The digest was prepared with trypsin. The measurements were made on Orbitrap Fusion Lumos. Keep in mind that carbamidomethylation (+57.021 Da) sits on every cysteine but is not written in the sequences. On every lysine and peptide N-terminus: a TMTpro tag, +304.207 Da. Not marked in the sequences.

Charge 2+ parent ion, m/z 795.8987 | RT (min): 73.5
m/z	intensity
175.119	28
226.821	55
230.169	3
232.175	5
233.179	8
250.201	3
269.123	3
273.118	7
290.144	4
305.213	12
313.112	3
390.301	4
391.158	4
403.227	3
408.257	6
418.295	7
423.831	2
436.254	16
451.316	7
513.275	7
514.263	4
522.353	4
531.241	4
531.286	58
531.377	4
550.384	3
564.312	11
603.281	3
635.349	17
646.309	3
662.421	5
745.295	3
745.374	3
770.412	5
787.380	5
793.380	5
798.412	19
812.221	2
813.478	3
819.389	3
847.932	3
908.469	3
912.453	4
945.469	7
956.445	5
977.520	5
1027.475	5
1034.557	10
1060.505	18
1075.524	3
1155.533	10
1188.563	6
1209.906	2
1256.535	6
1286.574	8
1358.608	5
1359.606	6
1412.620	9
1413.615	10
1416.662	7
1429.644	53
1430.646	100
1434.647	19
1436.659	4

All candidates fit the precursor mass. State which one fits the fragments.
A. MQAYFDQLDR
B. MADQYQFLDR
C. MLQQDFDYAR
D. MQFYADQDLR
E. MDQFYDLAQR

Final answer: A, MQAYFDQLDR.

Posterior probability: 0.99
Identified fragments: y1 (175.119) | y2 (290.144) | y3 (403.227) | y4 (531.286) | y5 (646.309) | y6 (793.380) | y7 (956.445) | y8 (1027.475) | y9 (1155.533) | b1 (436.254) | b2 (564.312) | b3 (635.349) | b4 (798.412) | b5 (945.469) | b6 (1060.505) | b7 (1188.563) | b9 (1416.662) | y2-NH3 (273.118) | y4-H2O (513.275) | y4-NH3 (514.263) | a1 (408.257) | a4 (770.412) | prec-NH3++ (787.380) | internal-FDQ (391.158) | intact tag (305.213)